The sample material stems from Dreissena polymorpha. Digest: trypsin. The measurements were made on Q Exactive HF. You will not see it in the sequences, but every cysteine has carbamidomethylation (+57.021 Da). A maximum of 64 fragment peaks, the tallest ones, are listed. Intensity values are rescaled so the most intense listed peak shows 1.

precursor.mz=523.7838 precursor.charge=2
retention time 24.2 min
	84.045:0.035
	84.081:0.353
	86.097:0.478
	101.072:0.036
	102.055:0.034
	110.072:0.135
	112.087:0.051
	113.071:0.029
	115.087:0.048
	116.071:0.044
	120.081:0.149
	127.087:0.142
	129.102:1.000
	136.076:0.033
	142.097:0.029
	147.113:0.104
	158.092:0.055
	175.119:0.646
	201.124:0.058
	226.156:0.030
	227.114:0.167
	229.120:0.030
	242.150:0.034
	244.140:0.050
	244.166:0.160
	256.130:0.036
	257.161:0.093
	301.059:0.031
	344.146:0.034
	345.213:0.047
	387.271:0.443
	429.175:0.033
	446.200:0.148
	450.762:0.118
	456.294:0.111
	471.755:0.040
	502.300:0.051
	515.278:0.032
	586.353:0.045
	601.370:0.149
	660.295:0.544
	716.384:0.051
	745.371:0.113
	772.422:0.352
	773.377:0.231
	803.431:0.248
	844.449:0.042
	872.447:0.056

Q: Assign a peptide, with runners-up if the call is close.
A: SRSDVDLVR
How sure: 0.99

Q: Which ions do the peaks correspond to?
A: 175.119 (y1) | 387.271 (y3) | 502.300 (y4) | 601.370 (y5) | 716.384 (y6) | 803.431 (y7) | 244.140 (b2) | 446.200 (b4) | 660.295 (b6) | 773.377 (b7) | 872.447 (b8) | 158.092 (y1-17) | 257.161 (y2-17) | 471.755 (y8-17(2+)) | 227.114 (b2-17) | 429.175 (b4-17) | 844.449 (a8) | 515.278 (precursor-17(2+)) | 201.124 (internal DL-28) | 229.120 (internal DL) | 86.097 (Imm-L/I) | 112.087 (Imm-R-17)

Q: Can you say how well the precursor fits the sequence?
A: The error is +1.4 ppm, given a calculated m/z of 523.7831.